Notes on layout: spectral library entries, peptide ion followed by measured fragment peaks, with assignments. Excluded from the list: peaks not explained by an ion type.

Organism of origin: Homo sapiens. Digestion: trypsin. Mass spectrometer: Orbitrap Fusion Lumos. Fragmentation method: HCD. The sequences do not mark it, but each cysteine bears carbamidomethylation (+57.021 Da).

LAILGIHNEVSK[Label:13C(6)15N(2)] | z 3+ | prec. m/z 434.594
110.071;8 [immonium H] 137.116;19 [y1-18] 143.118;8 [int LG-28] 155.127;17 [y1] 157.133;100 [a2] 171.112;3 [int LG] 185.128;54 [b2] 199.180;33 [int IL-28] 224.148;7 [y2-18] 227.175;11 [int IL]
242.158;31 [y2] 244.092;4 [int NE] 251.151;2 [int IH] 252.109;6 [int HN] 284.197;15 [int ILG] 298.213;7 [b3] 308.171;6 [int GIH] 341.228;8 [y3] 343.163;4 [int NEV] 355.234;10 [int AILG]
361.190;35 [y6^2] 363.141;3 [int HNE-18] 381.152;8 [int HNE] 417.732;13 [y7^2] 421.257;6 [int LGIH] 422.216;4 [int GIHN] 437.237;3 [y8-18^2] 446.243;45 [y8^2] 470.271;7 [y4] 480.221;11 [int HNEV]
493.781;4 [y9-18^2] 494.274;3 [y9-17^2] 502.786;65 [y9^2] 550.322;3 [y10-18^2] 559.328;17 [y10^2] 584.314;30 [y5] 594.847;15 [y11^2] 703.362;4 [y6-18] 721.373;67 [y6] 834.458;11 [y7]
873.469;5 [y8-18] 891.480;79 [y8] 1004.564;43 [y9]
Confidence: 0.99

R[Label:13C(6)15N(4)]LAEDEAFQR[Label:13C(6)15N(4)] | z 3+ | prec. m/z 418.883
120.080;100 [immonium F] 185.127;68 [y1] 230.631;10 [y3^2] 280.201;12 [b2] 296.160;14 [y2-17] 313.186;39 [y2] 316.114;8 [int AED] 323.244;9 [a3] 351.238;31 [b3] 452.286;13 [a4]
460.256;86 [y3] 480.282;36 [b4] 526.755;14 [b9-18^2] 531.293;53 [y4] 535.761;56 [b9^2] 577.293;20 [b5-18] 595.310;89 [b5] 660.336;9 [y5] 696.359;13 [a6] 724.353;43 [b6]
795.388;9 [b7]
Confidence: 0.99